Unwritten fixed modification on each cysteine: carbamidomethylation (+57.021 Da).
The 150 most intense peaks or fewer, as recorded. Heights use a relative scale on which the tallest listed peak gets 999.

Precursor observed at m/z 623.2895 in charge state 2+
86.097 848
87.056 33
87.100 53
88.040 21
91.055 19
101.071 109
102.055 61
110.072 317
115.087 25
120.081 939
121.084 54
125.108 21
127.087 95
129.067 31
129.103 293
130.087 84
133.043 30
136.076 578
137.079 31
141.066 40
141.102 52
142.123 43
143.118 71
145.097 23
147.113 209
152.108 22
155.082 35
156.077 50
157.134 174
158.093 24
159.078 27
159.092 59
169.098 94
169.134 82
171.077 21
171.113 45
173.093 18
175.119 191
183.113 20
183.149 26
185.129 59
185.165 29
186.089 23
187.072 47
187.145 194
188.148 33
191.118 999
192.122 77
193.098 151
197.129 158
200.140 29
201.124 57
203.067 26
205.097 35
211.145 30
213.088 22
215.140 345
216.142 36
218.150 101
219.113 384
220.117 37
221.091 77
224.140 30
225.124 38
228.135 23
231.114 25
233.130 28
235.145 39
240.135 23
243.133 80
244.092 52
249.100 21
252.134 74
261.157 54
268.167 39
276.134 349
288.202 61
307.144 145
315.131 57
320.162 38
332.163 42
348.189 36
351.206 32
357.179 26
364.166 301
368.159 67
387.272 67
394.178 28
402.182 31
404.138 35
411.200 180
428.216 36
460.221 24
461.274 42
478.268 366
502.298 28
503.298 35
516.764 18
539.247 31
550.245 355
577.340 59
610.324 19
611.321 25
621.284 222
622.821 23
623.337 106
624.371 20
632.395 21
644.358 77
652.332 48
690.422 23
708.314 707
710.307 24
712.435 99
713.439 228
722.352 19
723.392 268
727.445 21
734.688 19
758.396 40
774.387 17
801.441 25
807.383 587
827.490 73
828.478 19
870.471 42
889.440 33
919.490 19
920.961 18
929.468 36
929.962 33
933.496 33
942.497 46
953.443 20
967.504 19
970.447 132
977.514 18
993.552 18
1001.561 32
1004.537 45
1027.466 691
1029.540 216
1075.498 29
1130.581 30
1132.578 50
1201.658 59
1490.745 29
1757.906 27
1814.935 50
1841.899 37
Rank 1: AFGYVSAWGCK 0.99
Molecular formula: C58H80N14O15S; Theoretical neutral mass: 1244.5648 Da; Matched intensity: 50%; Bond coverage: 9 of 10; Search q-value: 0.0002; Observed mass: 1244.564 Da; Stretches of unproven order: A1-F2
Interpreted peaks: y1+ 147.11, y2+ 307.14, y3+ 364.17, y4+ 550.25, y5+ 621.28, y6+ 708.31, y7+ 807.38, y8+ 970.45, y9+ 1027.47, b2+ 219.11, b3+ 276.13, y1-H2O+ 129.10, y1-NH3+ 130.09, a2+ 191.12, internal-SA-H2O 141.07, internal-SA 159.08, internal-GY-CO 193.10, internal-FG 205.10, internal-GY 221.09, internal-GYV 320.16, internal-FGY 368.16, internal-WGC 404.14, Imm-F 120.08, Imm-C(cam) 133.04, Imm-Y 136.08, Imm-W 159.09, Imm-F isotope 121.08, Imm-Y isotope 137.08, a2+ isotope 192.12, b2+ isotope 220.12

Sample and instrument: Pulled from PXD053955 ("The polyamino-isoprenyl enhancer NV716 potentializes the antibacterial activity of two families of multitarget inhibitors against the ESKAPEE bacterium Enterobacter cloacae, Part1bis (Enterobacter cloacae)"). Origin (species): Enterobacter cloacae. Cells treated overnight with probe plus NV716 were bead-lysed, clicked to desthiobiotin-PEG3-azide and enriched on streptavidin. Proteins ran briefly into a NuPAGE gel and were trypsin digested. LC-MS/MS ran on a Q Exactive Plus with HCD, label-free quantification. Recorded for this sample: strain: ATCC 23355; material: cell lysate; extract: streptavidin enrichment of click-labelled proteins. Digested with trypsin. Acquired on Q Exactive Plus. Processing: isotope clusters collapsed and converted to charge 1; other peaks left as measured.